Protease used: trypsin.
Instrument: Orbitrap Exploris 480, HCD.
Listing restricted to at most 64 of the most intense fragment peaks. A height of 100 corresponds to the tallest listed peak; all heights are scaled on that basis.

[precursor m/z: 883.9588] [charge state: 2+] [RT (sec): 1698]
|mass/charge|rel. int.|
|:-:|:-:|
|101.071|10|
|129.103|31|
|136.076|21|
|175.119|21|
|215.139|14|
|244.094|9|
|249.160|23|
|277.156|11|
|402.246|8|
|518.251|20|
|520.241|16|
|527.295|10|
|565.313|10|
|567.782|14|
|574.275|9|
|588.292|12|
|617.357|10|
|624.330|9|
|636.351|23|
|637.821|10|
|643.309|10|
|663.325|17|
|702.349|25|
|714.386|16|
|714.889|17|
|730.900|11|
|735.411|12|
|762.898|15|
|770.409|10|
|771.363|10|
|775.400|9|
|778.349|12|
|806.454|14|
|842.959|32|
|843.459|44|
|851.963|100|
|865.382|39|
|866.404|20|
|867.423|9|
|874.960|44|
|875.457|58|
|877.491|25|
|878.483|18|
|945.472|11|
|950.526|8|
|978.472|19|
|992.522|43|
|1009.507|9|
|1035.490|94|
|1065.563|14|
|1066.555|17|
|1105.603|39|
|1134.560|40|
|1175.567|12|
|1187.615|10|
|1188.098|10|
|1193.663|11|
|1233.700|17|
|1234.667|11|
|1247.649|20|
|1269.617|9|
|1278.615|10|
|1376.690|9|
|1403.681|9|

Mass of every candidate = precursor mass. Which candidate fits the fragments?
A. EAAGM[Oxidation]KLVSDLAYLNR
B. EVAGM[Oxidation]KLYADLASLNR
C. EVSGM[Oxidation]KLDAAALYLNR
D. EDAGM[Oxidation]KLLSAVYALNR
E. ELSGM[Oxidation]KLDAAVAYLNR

Chosen: E (ELSGM[Oxidation]KLDAAVAYLNR).

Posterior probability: 99%
Peak assignments: 136.076 (imm Y) | 175.119 (y1) | 215.139 (a2) | 402.246 (y3) | 565.313 (y4) | 617.357 (y11++) | 636.351 (y5) | 730.900 (y14-CH4SO++) | 735.411 (y6) | 762.898 (y14++) | 775.400 (b7) | 806.454 (y7) | 851.963 (parent-CH4SO++) | 874.960 (parent-H2O++) | 875.457 (parent-NH3++) | 877.491 (y8) | 992.522 (y9) | 1105.603 (y10) | 1233.700 (y11)